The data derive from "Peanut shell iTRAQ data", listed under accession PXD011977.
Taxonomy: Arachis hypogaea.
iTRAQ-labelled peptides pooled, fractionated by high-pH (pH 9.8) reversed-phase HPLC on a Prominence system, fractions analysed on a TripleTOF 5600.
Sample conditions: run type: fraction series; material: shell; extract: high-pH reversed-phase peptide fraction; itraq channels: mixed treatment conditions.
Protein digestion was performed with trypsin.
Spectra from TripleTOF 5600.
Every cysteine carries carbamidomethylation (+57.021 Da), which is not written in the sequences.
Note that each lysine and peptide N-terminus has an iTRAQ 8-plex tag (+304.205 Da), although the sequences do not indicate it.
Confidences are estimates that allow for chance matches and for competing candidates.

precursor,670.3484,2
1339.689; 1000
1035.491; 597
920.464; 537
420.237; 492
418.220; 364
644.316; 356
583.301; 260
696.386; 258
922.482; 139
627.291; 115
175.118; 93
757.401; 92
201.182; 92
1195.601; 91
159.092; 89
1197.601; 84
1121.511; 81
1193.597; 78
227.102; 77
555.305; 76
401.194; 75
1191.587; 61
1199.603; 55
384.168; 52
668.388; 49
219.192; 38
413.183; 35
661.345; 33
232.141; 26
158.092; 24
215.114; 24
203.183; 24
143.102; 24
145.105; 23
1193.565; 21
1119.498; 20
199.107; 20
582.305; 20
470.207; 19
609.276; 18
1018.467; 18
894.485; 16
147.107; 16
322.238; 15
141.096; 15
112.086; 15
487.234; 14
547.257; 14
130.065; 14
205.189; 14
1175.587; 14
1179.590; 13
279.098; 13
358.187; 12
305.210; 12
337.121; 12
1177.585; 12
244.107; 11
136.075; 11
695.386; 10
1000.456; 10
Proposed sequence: DYLPEWGR 99%
PTMs: only the fixed ones
Elemental formula: C55[13C]7H90N15[15N]O17
Explained intensity: 73%
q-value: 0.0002
Precursor neutral mass: 1338.682 Da
Labelled peaks: {"imm R-NH3": 112.086, "imm Y": 136.075, "y1-NH3": 158.092, "imm W": 159.092, "y1": 175.118, "PE-CO internal": 199.107, "y2-NH3": 215.114, "PE internal": 227.102, "y2": 232.141, "WG internal": 244.107, "intact tag": 305.210, "y3-NH3": 401.194, "PEW internal": 413.183, "y3": 418.220, "b1": 420.237, "y4": 547.257, "a2": 555.305, "b2": 583.301, "y5-NH3": 627.291, "y5": 644.316, "prec-H2O++": 661.345, "a3": 668.388, "b3": 696.386, "y6": 757.401, "a5": 894.485, "y7": 920.464, "b5": 922.482, "prec": 1339.689}